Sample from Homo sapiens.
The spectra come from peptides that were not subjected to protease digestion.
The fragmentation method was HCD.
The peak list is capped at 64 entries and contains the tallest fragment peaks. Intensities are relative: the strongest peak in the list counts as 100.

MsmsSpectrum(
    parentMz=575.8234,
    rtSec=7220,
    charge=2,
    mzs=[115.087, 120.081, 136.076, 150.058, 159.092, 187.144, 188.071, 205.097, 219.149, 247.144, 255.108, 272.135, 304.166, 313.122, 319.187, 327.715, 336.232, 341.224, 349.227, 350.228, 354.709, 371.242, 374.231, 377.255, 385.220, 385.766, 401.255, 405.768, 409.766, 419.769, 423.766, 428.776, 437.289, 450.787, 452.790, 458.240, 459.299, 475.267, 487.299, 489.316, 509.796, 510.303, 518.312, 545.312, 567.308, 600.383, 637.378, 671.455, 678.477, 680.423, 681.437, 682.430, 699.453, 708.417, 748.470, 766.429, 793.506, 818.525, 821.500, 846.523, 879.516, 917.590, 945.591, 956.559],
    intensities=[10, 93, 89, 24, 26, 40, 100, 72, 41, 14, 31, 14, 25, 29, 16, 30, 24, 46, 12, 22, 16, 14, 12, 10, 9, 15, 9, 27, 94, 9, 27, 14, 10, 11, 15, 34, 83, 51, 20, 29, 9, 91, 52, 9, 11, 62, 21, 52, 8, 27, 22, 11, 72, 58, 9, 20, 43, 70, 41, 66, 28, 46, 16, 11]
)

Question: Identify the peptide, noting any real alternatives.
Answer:
1) DRLLRAIYM | near certain

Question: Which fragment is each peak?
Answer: 136.076 [Imm-Y], 150.058 [y1], 255.108 [b2-NH3], 272.135 [b2], 313.122 [y2], 354.709 [b6-NH3^2], 385.220 [b3], 419.769 [b7^2], 509.796 [y8-NH3^2], 518.312 [y8^2], 567.308 [prec-NH3^2], 637.378 [b5-NH3], 708.417 [b6-NH3], 766.429 [y6], 821.500 [b7-NH3], 879.516 [y7]
Another precursor seems to contribute: TIRTKVFVW/2 at m/z 575.34, with 205.097 [y1], 304.166 [y2], 371.242 [b3], 600.383 [b5], 699.453 [b6], 846.523 [b7], 945.591 [b8]